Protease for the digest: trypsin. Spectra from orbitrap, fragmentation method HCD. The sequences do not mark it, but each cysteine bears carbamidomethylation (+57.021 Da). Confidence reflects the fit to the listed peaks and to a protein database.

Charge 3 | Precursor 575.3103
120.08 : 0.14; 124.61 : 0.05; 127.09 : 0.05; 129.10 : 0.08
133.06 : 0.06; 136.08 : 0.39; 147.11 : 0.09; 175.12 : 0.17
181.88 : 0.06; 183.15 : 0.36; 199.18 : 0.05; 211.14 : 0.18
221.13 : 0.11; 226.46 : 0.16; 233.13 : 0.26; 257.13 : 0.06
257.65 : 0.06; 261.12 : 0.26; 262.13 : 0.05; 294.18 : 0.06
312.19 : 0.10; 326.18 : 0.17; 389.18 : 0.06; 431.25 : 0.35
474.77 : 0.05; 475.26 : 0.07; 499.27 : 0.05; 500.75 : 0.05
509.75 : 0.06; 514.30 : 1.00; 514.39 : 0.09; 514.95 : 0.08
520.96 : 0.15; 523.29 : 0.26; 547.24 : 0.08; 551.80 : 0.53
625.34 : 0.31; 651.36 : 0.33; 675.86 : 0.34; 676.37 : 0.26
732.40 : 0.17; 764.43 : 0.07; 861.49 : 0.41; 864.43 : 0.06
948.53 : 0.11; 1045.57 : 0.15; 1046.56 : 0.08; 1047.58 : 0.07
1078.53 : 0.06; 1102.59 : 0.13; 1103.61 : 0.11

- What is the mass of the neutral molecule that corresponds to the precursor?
  Neutral mass = 3 × (m/z − 1.00728) = 1722.909 Da.

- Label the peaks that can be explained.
  - y1, 175.12
- y4, 514.30
- y4++, 257.65
- y5, 651.36
- y5++, 326.18
- y6, 764.43
- y7, 861.49
- y7++, 431.25
- y8, 948.53
- y8++, 474.77
- y9, 1045.57
- y9++, 523.29
- y10, 1102.59
- y10++, 551.80
- y11++, 625.34
- y12++, 675.86
- y13++, 732.40
- y14+++, 520.96
- b2, 261.12
- b4, 475.26
- a2, 233.13
- int PL-CO, 183.15
- int PL, 211.14
- int PLT-H2O, 294.18
- int PLT, 312.19
- int FGPS, 389.18
- Imm-F, 120.08
- Imm-Y, 136.08

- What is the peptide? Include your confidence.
  YPLTFGPSPIHPLER - 99%